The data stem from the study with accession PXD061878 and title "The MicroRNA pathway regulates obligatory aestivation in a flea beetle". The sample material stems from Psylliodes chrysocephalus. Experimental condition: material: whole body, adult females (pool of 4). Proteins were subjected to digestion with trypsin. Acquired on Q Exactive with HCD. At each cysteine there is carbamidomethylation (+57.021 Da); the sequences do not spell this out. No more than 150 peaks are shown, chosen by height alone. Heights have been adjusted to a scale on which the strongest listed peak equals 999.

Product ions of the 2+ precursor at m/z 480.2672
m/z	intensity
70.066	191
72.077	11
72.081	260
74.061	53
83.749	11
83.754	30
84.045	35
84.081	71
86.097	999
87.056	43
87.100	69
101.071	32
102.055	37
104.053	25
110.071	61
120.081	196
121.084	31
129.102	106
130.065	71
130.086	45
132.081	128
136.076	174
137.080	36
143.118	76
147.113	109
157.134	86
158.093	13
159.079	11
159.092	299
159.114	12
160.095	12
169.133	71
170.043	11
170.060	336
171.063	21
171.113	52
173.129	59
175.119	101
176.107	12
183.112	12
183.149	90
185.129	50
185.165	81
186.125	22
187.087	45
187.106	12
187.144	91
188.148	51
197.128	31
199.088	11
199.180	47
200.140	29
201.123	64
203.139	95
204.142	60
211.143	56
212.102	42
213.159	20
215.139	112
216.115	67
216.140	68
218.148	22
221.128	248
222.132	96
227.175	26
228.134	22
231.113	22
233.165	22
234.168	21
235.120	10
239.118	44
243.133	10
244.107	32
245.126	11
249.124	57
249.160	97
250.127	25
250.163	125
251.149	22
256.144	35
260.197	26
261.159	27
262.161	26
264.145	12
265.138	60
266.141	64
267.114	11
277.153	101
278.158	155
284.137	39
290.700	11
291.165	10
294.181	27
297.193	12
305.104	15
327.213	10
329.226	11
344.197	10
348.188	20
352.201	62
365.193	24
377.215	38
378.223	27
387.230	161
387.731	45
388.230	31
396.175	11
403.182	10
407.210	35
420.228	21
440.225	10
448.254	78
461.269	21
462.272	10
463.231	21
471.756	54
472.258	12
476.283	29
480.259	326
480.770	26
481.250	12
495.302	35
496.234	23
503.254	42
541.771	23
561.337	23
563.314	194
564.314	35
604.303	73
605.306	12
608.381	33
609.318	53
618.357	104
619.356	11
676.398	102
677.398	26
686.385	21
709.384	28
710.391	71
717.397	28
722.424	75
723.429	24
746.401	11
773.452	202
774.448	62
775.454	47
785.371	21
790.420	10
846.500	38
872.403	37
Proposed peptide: WPLSVTTR, probability 0.90
Formula: C44H70N12O12
Theoretical neutral mass: 958.5236 Da
Mass error: -3.9 ppm
Matched intensity: 32%
Source protein: Uncharacterized protein (PSYICH_LOCUS8518, A0A9P0GG61)
Protein's organism: Psylliodes chrysocephalus
Specificity: one end was not made by the enzyme
Matched peaks:
175.119  y1
377.215  y3
476.283  y4
563.314  y5
676.398  y6
773.452  y7
387.230  y7(2+)
284.137  b2
158.093  y1-17
256.144  a2
471.756  precursor-17(2+)
70.066  imm. P
72.081  imm. V
74.061  imm. T
86.097  imm. L/I
159.092  imm. W
87.100  imm. L/I iso1
160.095  imm. W iso1
387.731  y7(2+) iso1
388.230  y7(2+) iso2
472.258  precursor-17(2+) iso1
564.314  y5 iso1
677.398  y6 iso1